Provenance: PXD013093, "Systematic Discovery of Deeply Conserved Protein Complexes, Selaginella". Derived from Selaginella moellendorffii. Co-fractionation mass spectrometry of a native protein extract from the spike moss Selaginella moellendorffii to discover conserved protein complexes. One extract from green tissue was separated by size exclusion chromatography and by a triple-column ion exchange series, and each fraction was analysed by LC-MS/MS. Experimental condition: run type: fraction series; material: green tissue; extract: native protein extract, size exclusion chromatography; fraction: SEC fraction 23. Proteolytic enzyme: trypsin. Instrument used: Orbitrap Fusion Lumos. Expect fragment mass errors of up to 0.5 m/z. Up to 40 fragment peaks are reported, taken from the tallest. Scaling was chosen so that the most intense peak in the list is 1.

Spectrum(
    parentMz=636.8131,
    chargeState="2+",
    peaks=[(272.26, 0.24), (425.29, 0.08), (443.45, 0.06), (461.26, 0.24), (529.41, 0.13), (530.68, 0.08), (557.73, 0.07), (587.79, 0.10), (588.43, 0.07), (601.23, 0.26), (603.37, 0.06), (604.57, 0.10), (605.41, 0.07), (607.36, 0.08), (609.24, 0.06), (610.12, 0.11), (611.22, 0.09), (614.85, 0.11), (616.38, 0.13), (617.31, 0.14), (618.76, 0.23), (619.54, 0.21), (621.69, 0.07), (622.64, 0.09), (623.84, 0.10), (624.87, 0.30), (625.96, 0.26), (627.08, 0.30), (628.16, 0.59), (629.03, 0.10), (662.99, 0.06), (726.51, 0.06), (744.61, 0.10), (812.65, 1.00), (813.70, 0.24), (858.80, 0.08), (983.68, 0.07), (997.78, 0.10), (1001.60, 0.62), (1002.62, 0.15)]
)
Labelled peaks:
ion	m/z
y2	272.26
y5	529.41
y8	812.65
b5	461.26
b8	744.61
b11	1001.60
b5-H2O	443.45
b8-H2O	726.51
b11-H2O	983.68
precursor-H2O(2+)	628.16
y8 iso1	813.70
b11 iso1	1002.62
Leading candidate: ASSSQPSVAADPR, confident, 99%
Measured neutral mass: 1271.612 Da | Termini: one end was not made by the enzyme